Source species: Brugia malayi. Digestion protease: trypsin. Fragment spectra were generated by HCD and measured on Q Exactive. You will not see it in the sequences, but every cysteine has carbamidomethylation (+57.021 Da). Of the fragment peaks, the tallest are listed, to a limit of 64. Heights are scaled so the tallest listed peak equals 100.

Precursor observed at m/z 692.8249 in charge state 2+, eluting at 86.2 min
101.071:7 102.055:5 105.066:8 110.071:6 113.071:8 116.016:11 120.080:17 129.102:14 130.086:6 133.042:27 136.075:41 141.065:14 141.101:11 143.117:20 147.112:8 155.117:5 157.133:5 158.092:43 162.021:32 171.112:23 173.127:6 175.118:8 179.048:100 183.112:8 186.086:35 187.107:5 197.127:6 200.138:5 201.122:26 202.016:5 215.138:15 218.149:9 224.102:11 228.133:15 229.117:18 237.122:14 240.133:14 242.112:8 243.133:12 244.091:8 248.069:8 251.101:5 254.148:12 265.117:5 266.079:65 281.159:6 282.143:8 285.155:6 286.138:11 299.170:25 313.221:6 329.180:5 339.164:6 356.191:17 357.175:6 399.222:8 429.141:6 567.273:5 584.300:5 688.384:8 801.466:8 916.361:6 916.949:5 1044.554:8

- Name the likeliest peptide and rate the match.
  1) NAIGIDLGTTYSC 0.99

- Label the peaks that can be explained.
  133.04: immonium C(cam), 136.08: immonium Y, 143.12: internal IG-CO, 158.09: a2, 171.11: internal IG, 179.05: y1, 186.09: b2, 201.12: internal ID-CO, 229.12: internal ID, 237.12: internal TY-CO, 248.07: y2-H2O, 251.10: internal YS, 265.12: internal TY, 266.08: y2, 281.16: b3-H2O, 282.14: b3-NH3, 286.14: internal GID, 299.17: b3, 339.16: b4-NH3, 356.19: b4, 399.22: internal IGID, 429.14: y3, 567.27: b6-NH3, 584.30: b6, 916.36: y8

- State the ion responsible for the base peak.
  The signal at m/z 179.048 corresponds to y1, namely the last residue (C), charge 1+.

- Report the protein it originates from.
  Heat shock 70 kDa protein (HSP70, P27541), residues 4 to 16 (other genes whose proteins hold it: 1).